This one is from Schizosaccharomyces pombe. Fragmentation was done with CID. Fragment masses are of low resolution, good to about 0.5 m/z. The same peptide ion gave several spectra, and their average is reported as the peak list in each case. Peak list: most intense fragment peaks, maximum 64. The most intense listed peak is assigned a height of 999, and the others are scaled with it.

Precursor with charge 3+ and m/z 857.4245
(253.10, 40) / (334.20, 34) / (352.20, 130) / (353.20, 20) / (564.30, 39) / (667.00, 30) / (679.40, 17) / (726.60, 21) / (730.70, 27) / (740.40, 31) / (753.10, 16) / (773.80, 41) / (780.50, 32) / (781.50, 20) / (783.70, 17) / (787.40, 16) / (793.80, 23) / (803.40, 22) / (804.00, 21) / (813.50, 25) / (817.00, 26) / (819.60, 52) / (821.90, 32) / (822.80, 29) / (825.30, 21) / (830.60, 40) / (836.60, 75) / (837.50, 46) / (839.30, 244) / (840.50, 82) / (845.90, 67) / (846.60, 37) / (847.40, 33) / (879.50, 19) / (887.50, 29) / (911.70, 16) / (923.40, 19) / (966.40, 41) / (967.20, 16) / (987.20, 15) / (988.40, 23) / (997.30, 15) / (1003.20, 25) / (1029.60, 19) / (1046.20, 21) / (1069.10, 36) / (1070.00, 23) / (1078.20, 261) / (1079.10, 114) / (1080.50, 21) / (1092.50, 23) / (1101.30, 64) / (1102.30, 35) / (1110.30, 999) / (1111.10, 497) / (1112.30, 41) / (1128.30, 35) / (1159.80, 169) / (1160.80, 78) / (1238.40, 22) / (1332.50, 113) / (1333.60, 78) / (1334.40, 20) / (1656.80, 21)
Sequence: DHVPM[Oxidation]IQC[Carbamidomethyl]LKPGVISVTDESSNK
Match confidence: 99%
Molecular formula: C108H180N30O38S2
Theoretical neutral mass: 2569.2516 Da
Intensity explained: 42%
Cleavages seen: 7 of 22
Source protein: ATP synthase subunit delta, mitochondrial (atp16, Q9P6R6)
Position in protein: 72-94
Taxon: Schizosaccharomyces pombe
Order not fixed by the main ion series: D1-H2, P4-K10, P11-I14, T17-D18, E19-K23
Annotation:
(253.10, 40) <b2> / (334.20, 34) <b3-H2O> / (352.20, 130) <b3> / (353.20, 20) <b3+i> / (564.30, 39) <y5> / (667.00, 30) <y13²⁺> / (679.40, 17) <unassigned> / (726.60, 21) <unassigned> / (730.70, 27) <unassigned> / (740.40, 31) <unassigned> / (753.10, 16) <unassigned> / (773.80, 41) <unassigned> / (780.50, 32) <y7> / (781.50, 20) <y7+i> / (783.70, 17) <unassigned> / (787.40, 16) <unassigned> / (793.80, 23) <unassigned> / (803.40, 22) <unassigned> / (804.00, 21) <unassigned> / (813.50, 25) <unassigned> / (817.00, 26) <unassigned> / (819.60, 52) <unassigned> / (821.90, 32) <unassigned> / (822.80, 29) <unassigned> / (825.30, 21) <unassigned> / (830.60, 40) <unassigned> / (836.60, 75) <unassigned> / (837.50, 46) <unassigned> / (839.30, 244) <unassigned> / (840.50, 82) <unassigned> / (845.90, 67) <unassigned> / (846.60, 37) <b15²⁺> / (847.40, 33) <unassigned> / (879.50, 19) <unassigned> / (887.50, 29) <unassigned> / (911.70, 16) <unassigned> / (923.40, 19) <unassigned> / (966.40, 41) <y9> / (967.20, 16) <unassigned> / (987.20, 15) <unassigned> / (988.40, 23) <unassigned> / (997.30, 15) <unassigned> / (1003.20, 25) <unassigned> / (1029.60, 19) <unassigned> / (1046.20, 21) <unassigned> / (1069.10, 36) <unassigned> / (1070.00, 23) <unassigned> / (1078.20, 261) <unassigned> / (1079.10, 114) <unassigned> / (1080.50, 21) <unassigned> / (1092.50, 23) <b9-H2O> / (1101.30, 64) <unassigned> / (1102.30, 35) <unassigned> / (1110.30, 999) <y20²⁺ or b9> / (1111.10, 497) <unassigned> / (1112.30, 41) <unassigned> / (1128.30, 35) <unassigned> / (1159.80, 169) <y21²⁺> / (1160.80, 78) <unassigned> / (1238.40, 22) <b10> / (1332.50, 113) <y13> / (1333.60, 78) <y13+i> / (1334.40, 20) <unassigned> / (1656.80, 21) <unassigned>